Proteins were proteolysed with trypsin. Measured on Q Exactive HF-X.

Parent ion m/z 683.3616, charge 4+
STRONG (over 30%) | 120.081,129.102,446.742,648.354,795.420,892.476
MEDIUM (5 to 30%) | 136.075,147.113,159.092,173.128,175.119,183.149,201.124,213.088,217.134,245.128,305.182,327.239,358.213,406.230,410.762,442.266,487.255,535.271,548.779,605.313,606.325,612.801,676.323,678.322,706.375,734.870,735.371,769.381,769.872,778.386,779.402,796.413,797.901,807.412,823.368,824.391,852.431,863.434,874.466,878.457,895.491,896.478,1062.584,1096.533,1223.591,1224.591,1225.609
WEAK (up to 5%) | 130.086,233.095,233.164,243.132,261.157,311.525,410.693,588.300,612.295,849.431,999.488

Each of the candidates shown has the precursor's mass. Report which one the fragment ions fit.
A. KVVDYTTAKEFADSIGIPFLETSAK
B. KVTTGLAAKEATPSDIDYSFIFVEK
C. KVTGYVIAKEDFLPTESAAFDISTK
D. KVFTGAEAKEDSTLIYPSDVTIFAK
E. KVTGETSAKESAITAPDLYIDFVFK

Candidate A, KVVDYTTAKEFADSIGIPFLETSAK.

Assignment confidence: confident
Peak labels: imm F at 120.081, y1-H2O at 129.102, y1-NH3 at 130.086, imm Y at 136.075, y1 at 147.113, y2-NH3 at 201.124, int. PF-CO at 217.134, int. FL-CO at 233.164, int. LE at 243.132, int. PF at 245.128, int. FL at 261.157, y3 at 305.182, b3 at 327.239, int. IPF at 358.213, y4 at 406.230, b4 at 442.266, y8^2 at 446.742, int. PFLE at 487.255, y5 at 535.271, b5-NH3 at 588.300, y6 at 648.354, b6 at 706.375, b13^2 at 734.870, b13^2+i at 735.371, b14-H2O^2 at 769.381, b14-NH3^2 at 769.872, b14^2 at 778.386, y7 at 795.420, b16^2 at 863.434, y8-H2O at 874.466, b8 at 878.457, y8 at 892.476, y10 at 1062.584